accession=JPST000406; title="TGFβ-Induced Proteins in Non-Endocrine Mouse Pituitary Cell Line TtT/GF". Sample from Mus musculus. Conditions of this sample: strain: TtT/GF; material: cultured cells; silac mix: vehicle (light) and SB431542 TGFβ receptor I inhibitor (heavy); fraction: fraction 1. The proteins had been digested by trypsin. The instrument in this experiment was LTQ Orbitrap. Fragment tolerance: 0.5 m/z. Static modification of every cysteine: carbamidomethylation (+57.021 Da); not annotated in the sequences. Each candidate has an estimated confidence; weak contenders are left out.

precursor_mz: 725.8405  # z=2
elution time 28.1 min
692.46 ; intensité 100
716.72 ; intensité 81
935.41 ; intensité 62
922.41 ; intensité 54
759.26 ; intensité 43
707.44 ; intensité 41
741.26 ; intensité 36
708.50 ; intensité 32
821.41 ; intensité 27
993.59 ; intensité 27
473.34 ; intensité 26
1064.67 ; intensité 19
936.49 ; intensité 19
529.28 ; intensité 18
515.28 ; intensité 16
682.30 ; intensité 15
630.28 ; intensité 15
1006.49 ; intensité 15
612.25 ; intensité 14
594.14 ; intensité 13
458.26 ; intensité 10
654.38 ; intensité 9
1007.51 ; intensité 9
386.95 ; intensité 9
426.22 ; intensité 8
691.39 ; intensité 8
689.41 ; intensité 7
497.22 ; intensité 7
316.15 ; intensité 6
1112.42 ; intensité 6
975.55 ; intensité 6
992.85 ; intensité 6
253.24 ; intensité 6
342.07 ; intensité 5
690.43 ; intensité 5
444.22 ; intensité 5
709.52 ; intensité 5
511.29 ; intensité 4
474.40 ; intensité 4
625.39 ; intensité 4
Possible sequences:
1) DEAAAATEPGAGAADK[+6.0201] (strong)
Modifications: a heavy SILAC label on K16 | Formula: C52[13C]6H93N17O26 | Theoretical neutral mass: 1449.6679 Da | Error: -1.0 ppm | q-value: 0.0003 | Species: Mus musculus | Order not shown by the fragments: D1-A3, P9-A13, A14-K16
Marked peaks:
y(8): 692.46
precursor-H2O^2: 716.72
y(10): 922.41
b(8): 759.26
b(8)-H2O: 741.26
y(9): 821.41
y(11): 993.59
y(12): 1064.67
b(6): 529.28
b(7): 630.28
b(7)-H2O: 612.25
b(5): 458.26
b(4): 386.95
y(11)^2: 497.22
b(3): 316.15
b(13): 1112.42
y(11)-H2O: 975.55
b(6)-H2O: 511.29